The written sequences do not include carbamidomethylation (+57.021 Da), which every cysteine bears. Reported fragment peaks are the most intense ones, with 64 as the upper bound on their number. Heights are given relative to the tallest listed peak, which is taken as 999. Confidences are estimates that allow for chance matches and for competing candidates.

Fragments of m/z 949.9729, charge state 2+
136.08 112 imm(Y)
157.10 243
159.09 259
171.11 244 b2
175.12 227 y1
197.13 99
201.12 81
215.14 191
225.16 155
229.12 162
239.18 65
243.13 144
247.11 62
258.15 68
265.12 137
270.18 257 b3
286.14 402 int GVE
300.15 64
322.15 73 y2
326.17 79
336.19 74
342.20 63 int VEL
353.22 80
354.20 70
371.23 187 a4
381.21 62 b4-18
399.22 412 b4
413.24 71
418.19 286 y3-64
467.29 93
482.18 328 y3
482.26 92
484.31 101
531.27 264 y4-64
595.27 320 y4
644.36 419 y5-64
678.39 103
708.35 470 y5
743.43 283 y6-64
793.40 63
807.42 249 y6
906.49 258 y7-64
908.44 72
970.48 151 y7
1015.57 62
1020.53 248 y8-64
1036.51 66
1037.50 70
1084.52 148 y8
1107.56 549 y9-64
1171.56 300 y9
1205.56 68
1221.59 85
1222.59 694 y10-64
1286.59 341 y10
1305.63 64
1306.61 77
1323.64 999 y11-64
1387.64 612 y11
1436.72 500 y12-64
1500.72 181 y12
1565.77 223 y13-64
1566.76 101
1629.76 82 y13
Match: IGVELTDSNYVLLCM(ox)R
Estimated probability: 0.99
Chemical formula: C81H135N21O27S2 | Calculated mass: 1897.9278 Da | Intensity explained: 76% | Bonds covered: 14 of 15 | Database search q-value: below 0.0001 | Source protein: phosphoenolpyruvate carboxykinase (GTP) (DPMN_174514, A0A9D4E6I1)

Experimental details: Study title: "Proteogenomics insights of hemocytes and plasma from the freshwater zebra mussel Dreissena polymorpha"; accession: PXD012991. The material is from Dreissena polymorpha. Peptides were produced with trypsin as the protease. Mass spectrometer used: Q Exactive.